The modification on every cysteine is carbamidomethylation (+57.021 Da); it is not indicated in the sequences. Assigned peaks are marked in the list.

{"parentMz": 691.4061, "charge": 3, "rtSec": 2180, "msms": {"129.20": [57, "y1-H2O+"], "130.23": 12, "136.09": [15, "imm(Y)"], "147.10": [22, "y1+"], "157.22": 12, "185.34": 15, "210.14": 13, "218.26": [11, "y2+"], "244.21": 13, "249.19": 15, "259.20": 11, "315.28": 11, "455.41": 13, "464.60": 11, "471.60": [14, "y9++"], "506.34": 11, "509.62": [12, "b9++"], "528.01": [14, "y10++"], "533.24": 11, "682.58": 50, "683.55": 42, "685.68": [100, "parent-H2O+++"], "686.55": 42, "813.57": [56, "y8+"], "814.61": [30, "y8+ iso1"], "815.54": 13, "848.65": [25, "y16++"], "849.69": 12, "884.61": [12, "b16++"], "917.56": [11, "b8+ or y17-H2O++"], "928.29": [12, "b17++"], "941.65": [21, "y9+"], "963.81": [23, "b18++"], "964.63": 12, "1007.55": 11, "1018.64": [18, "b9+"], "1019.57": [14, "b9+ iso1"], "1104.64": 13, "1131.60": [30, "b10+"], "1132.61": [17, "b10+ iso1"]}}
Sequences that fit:
1) YGRPLLGCTIKPKLGLSAK, 99%
Chemical formula: C94H162N26O24S
Intensity explained: 60%
Backbone bonds with an ion: 7 of 18
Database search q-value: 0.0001
Precursor neutral mass: 2071.196 Da
Residues whose order the peaks leave open: Y1-R3, P4-T9, P12-L16

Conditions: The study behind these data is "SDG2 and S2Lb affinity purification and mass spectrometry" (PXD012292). Species of origin: Arabidopsis thaliana. Experimental condition: material: seedlings; time: 10 days old. Proteins were proteolysed with trypsin. Instrument: Orbitrap Fusion. Fragments were measured at unit resolution, so match them within 0.5 m/z.